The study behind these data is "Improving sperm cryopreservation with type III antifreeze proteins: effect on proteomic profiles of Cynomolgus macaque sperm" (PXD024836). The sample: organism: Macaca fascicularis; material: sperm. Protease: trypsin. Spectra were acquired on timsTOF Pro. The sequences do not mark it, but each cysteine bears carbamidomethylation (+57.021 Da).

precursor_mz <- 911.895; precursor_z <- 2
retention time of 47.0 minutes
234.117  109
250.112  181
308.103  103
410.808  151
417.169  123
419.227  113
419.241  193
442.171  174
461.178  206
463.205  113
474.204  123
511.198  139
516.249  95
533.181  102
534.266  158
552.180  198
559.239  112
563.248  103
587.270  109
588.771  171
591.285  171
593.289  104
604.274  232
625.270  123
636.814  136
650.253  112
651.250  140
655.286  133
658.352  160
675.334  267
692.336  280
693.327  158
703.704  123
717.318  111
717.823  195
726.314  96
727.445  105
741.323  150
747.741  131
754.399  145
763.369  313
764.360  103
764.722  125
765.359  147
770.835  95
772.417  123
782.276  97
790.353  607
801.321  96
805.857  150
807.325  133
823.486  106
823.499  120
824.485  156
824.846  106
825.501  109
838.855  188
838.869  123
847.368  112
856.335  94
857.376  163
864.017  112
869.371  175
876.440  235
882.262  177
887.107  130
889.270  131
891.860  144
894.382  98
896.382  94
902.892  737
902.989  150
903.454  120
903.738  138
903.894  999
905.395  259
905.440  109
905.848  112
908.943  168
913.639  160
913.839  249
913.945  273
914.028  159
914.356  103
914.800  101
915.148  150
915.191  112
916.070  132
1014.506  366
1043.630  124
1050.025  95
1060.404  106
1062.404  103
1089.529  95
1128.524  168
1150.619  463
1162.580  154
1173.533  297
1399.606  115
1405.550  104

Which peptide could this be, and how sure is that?
1. ENFCVCHLATGDMLR, probability 99%

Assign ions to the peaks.
y3 = 419.241 | y4 = 534.266 | y5 = 591.285 | y6 = 692.336 | y7 = 763.369 | y8 = 876.440 | y10 = 1173.533 | y10++ = 587.270 | y11++ = 636.814 | y13++ = 790.353 | y14++ = 847.368 | b5 = 650.253 | b8 = 1060.404 | b14++ = 824.846 | y4-H2O = 516.249 | y14-NH3++ = 838.869 | b4-H2O = 533.181 | p-H2O++ = 902.892